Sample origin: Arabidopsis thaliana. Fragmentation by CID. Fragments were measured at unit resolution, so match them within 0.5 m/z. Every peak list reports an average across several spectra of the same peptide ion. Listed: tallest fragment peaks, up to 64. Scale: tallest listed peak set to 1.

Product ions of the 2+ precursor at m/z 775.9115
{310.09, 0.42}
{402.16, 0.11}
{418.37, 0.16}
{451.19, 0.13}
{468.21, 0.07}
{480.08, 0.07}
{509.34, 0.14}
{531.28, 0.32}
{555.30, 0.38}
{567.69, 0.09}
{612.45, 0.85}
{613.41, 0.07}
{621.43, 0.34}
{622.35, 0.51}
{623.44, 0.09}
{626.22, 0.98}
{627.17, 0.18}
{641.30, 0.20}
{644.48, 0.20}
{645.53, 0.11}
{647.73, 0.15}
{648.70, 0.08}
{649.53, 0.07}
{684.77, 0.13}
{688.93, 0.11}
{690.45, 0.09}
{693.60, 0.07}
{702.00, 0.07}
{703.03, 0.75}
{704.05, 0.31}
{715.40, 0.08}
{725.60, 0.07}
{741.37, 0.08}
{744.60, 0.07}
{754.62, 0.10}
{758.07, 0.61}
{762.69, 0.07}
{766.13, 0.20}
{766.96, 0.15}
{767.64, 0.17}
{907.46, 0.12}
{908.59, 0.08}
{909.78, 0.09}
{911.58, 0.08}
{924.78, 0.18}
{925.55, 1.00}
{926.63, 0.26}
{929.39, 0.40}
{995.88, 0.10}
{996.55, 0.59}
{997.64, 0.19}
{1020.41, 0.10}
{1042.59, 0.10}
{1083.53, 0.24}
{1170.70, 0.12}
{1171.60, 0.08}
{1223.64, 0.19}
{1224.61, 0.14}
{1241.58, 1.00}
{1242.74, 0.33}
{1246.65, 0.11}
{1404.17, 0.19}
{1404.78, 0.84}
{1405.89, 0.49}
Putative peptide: [iTRAQ8plex]-GFIFGVASSAYQ (confidence 0.99)
Modifications: an iTRAQ 8-plex tag on the N-terminus | Formula: C66[13C]7H107N16[15N]O20 | Calculated monoisotopic mass: 1549.8083 Da | Source protein: Myrosinase 1 (TGG1, P37702) | Taxon: Arabidopsis thaliana
Fragment annotation: 310.09: y2, 451.19: y4-NH3, 468.21: y4, 509.34: b2, 555.30: y5, 622.35: b3, 623.44: b3 M+1, 626.22: y6, 627.17: y6 M+1, 741.37: a4, 907.46: b6-H2O, 908.59: b6-H2O M+1, 911.58: y9-H2O, 925.55: b6, 926.63: b6 M+1, 929.39: y9, 996.55: b7, 997.64: b7 M+1, 1042.59: y10, 1083.53: b8, 1170.70: b9, 1223.64: b10-H2O, 1224.61: b10-H2O M+1, 1241.58: b10, 1242.74: b10 M+1, 1404.78: b11, 1405.89: b11 M+1